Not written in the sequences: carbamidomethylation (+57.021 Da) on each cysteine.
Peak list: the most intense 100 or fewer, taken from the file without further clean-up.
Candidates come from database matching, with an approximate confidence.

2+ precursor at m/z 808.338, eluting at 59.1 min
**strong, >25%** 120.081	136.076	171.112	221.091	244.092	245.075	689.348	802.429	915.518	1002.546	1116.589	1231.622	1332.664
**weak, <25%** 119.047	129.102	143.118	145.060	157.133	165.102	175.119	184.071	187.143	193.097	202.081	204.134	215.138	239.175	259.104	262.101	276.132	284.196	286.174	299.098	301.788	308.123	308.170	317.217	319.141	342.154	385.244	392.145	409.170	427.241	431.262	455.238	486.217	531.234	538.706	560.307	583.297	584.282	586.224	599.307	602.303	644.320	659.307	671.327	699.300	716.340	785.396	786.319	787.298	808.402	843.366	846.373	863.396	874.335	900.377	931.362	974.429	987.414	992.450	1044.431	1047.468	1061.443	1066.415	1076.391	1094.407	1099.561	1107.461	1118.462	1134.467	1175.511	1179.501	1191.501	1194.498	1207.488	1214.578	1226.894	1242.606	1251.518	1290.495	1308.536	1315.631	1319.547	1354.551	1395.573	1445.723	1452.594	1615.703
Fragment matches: imm Y 136.076 | b(2) 221.091 | y(2)-NH3 245.075 | y(2)-H2O 244.092 | imm F 120.081 | y(2) 262.101 | b(11) 1094.407 | y(6) 716.340 | b(13) 1354.551 | y(7) 863.396 | y(12) 1308.536 | y(14) 1452.594 | b(12) 1207.488 | a(2) 193.097 | y(9) 1107.461 | y(6)-NH3 699.300 | b(3) 308.123 | y(11) 1251.518 | y(10) 1194.498 | y(8) 992.450 | int GHL 308.170 | int FGHL 455.238 | b(11)-H2O++ 538.706 | a(12) 1179.501 | int GSGG 259.104 | int GSG 202.081 | y(7)-NH3 846.373 | y(3) 409.170 | y(13) 1395.573 | b(11)-H2O 1076.391 | y(8)-H2O 974.429 | y(5) 659.307 | a(11) 1066.415 | int GSG-H2O 184.071 | int FGH 342.154 | y(3)-NH3 392.145
Suggested sequence: YGSGGSDEFGHLFQD (99%)
PTMs: none
Calculated monoisotopic mass: 1614.6587 Da
Share of listed intensity explained: 41%
Protein match: cAMP-dependent protein kinase (SMACR_07080, A0A8S8ZHK5)
Measured neutral mass: 1614.661 Da
Order not shown by the fragments: Q14-D15

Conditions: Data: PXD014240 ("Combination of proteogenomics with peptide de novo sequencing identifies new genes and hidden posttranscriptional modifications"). This sample is of Sordaria macrospora origin. Sample conditions: strain: R19027 (wild type); genotype: wild type; genome: PRJNA391581; material: mycelium; time: 7 days; medium: BMM liquid medium; method: trypsin digestion, pH 8. Protein digestion was performed with trypsin.